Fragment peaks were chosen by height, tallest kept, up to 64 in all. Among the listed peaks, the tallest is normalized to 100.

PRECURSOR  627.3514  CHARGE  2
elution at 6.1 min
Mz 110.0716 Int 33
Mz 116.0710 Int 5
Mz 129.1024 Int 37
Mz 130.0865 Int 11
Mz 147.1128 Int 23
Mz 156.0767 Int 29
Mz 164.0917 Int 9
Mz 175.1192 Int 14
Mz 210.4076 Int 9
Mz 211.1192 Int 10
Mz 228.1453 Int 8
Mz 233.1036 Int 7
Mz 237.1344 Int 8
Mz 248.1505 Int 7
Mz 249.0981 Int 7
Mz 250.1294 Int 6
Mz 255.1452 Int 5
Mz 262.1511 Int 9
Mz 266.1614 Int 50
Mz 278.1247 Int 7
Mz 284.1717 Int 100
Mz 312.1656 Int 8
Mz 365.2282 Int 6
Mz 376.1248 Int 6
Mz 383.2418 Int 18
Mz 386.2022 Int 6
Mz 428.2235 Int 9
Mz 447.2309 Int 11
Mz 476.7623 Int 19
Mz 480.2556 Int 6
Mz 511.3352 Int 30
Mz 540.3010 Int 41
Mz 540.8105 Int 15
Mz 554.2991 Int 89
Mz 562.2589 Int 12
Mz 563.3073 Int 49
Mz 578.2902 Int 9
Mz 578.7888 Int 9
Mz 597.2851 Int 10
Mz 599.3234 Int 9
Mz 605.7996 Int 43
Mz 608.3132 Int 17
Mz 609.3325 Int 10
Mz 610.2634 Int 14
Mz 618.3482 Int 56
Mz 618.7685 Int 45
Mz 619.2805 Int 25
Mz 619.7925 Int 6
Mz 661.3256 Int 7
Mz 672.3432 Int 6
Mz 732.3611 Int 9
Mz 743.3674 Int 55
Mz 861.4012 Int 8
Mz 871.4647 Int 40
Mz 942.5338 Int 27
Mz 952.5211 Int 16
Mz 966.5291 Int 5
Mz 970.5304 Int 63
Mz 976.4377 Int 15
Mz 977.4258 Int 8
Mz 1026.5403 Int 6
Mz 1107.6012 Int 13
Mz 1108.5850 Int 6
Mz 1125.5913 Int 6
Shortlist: {"ARAELSDKVHK": "high"}
PTMs: none
Chemical formula: C53H92N18O17
Error: -0.4 ppm
Share of listed intensity explained: 58%
Bond coverage: 6 of 10
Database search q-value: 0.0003
Source protein: Myosin-11 (Myh11, O08638)
Position in protein: 1274-1284
Residues whose order the peaks leave open: A1-R2, A3-E4, L5-D7
Annotated peaks:
Mz 110.0716 Int 33 = imm H
Mz 116.0710 Int 5 = ?
Mz 129.1024 Int 37 = y1-H2O
Mz 130.0865 Int 11 = y1-NH3
Mz 147.1128 Int 23 = y1
Mz 156.0767 Int 29 = ?
Mz 164.0917 Int 9 = ?
Mz 175.1192 Int 14 = ?
Mz 210.4076 Int 9 = ?
Mz 211.1192 Int 10 = b2-NH3
Mz 228.1453 Int 8 = b2
Mz 233.1036 Int 7 = ?
Mz 237.1344 Int 8 = VH internal
Mz 248.1505 Int 7 = ?
Mz 249.0981 Int 7 = ?
Mz 250.1294 Int 6 = ?
Mz 255.1452 Int 5 = ?
Mz 262.1511 Int 9 = b5-H2O^2
Mz 266.1614 Int 50 = y2-H2O
Mz 278.1247 Int 7 = ?
Mz 284.1717 Int 100 = y2
Mz 312.1656 Int 8 = ?
Mz 365.2282 Int 6 = y3-H2O
Mz 376.1248 Int 6 = ?
Mz 383.2418 Int 18 = y3
Mz 386.2022 Int 6 = ?
Mz 428.2235 Int 9 = b4
Mz 447.2309 Int 11 = ?
Mz 476.7623 Int 19 = b9-H2O^2
Mz 480.2556 Int 6 = DKVH internal
Mz 511.3352 Int 30 = y4
Mz 540.3010 Int 41 = ?
Mz 540.8105 Int 15 = ?
Mz 554.2991 Int 89 = b10^2
Mz 562.2589 Int 12 = ?
Mz 563.3073 Int 49 = ?
Mz 578.2902 Int 9 = ?
Mz 578.7888 Int 9 = ?
Mz 597.2851 Int 10 = ?
Mz 599.3234 Int 9 = ?
Mz 605.7996 Int 43 = ?
Mz 608.3132 Int 17 = ?
Mz 609.3325 Int 10 = y5-NH3
Mz 610.2634 Int 14 = ?
Mz 618.3482 Int 56 = precursor-H2O^2
Mz 618.7685 Int 45 = ?
Mz 619.2805 Int 25 = ?
Mz 619.7925 Int 6 = ?
Mz 661.3256 Int 7 = ?
Mz 672.3432 Int 6 = ?
Mz 732.3611 Int 9 = ?
Mz 743.3674 Int 55 = b7
Mz 861.4012 Int 8 = ?
Mz 871.4647 Int 40 = b8
Mz 942.5338 Int 27 = a9
Mz 952.5211 Int 16 = b9-H2O
Mz 966.5291 Int 5 = ?
Mz 970.5304 Int 63 = b9
Mz 976.4377 Int 15 = ?
Mz 977.4258 Int 8 = ?
Mz 1026.5403 Int 6 = ?
Mz 1107.6012 Int 13 = ?
Mz 1108.5850 Int 6 = ?
Mz 1125.5913 Int 6 = ?

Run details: Species sampled: Mus musculus. The sample: strain: C57BL/6; material: testis lysate; treatment: anti-TSSK2 immunoprecipitation; extract: co-immunoprecipitation on Protein G beads. Cleaved with trypsin. The measurements used Q Exactive HF as the mass spectrometer and HCD for fragmentation.